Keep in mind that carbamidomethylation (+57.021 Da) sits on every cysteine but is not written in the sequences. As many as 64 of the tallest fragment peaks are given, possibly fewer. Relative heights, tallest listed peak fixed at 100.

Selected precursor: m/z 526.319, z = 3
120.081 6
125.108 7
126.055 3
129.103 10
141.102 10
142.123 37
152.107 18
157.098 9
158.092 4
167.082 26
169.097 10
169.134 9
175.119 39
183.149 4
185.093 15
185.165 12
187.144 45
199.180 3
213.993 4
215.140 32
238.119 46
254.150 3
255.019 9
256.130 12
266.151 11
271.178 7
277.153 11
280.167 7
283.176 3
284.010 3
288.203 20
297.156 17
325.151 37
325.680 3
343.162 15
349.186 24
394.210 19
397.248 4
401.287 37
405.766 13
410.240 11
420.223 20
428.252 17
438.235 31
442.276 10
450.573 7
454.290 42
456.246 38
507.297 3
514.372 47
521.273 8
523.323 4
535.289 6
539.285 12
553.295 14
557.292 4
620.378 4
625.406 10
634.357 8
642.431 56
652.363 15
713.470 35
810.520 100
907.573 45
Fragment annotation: 175.119 (y1 +R), 288.203 (y2 +L), 401.287 (y3 +L), 514.372 (y4 +L), 642.431 (y5 +Q), 713.470 (y6 +A), 810.520 (y7 +P), 405.766 (y7 2+), 907.573 (y8 +P), 454.290 (y8 2+), 215.140 (b2 +LT), 557.292 (b6), 158.092 (y1-NH3), 271.178 (y2-NH3), 625.406 (y5-NH3), 397.248 (y7-NH3 2+), 539.285 (b6-H2O), 652.363 (b7-H2O), 187.144 (a2), 141.102 (PA-CO internal), 157.098 (PS-CO internal), 167.082 (PS-H2O internal), 169.097 (PA internal), 185.093 (PS internal), 238.119 (PSA-H2O internal), 256.130 (PSA internal), 266.151 (PPA internal), 297.156 (PAQ internal), 343.162 (PSAS internal), 394.210 (PPAQ internal), 410.240 (PAQL internal), 456.246 (PSASL internal), 523.323 (PAQLL internal), 553.295 (PSASLP internal), 620.378 (PPAQLL internal)
Rank 1: LTPSASLPPAQLLLR, very high
Formula: C72H125N19O20
Monoisotopic mass: 1575.9348 Da
Explained intensity: 72%
Cleavages seen: 10 of 14
From protein: ATP synthase F(1) complex subunit beta, mitochondrial (ATP5F1B, P06576)
Residues: 20-34
Protein's organism: Homo sapiens
Neutral mass: 1575.935 Da
Residues whose order the peaks leave open: L1-T2, P3-S6

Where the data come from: Sampled organism(s): Homo sapiens. Digestion of the proteins employed trypsin. Fragment ions were generated by HCD.